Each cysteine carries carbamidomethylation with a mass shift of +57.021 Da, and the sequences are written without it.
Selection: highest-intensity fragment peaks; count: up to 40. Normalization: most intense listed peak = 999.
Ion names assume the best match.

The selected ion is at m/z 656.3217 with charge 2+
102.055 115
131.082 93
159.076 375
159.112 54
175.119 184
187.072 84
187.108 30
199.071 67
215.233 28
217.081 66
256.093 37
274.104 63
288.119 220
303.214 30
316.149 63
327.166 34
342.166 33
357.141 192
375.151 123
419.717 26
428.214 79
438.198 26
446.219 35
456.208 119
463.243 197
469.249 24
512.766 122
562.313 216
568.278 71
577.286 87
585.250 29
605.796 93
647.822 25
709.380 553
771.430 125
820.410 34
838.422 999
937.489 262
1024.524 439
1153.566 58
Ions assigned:
175.119: y1
303.214: y2
463.243: y3
562.313: y4
709.380: y5
838.422: y6
419.717: y6++
937.489: y7
469.249: y7++
1024.524: y8
512.766: y8++
1153.566: y9
577.286: y9++
605.796: y10++
159.076: b2
288.119: b3
375.151: b4
446.219: y3-NH3
820.410: y6-H2O
568.278: y9-H2O++
357.141: b4-H2O
456.208: b5-H2O
585.250: b6-H2O
131.082: a2
159.112: int. SV-CO
187.072: int. GE
187.108: int. SV
199.071: int. ES-H2O
217.081: int. ES
256.093: int. GES-H2O
274.104: int. GES
316.149: int. ESV
102.055: imm. E
Rank 1: TGESVEFVCKR
Match probability: 99%
Molecular formula: C55H90N16O19S | Error: -0.0 ppm | Share of listed intensity explained: 94% | From protein: Complement factor H (CFH, P08603) | Taxon: Homo sapiens

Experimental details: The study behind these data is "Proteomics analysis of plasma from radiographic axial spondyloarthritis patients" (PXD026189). organism=Homo sapiens. Proteins were digested with trypsin. Run on Q Exactive HF.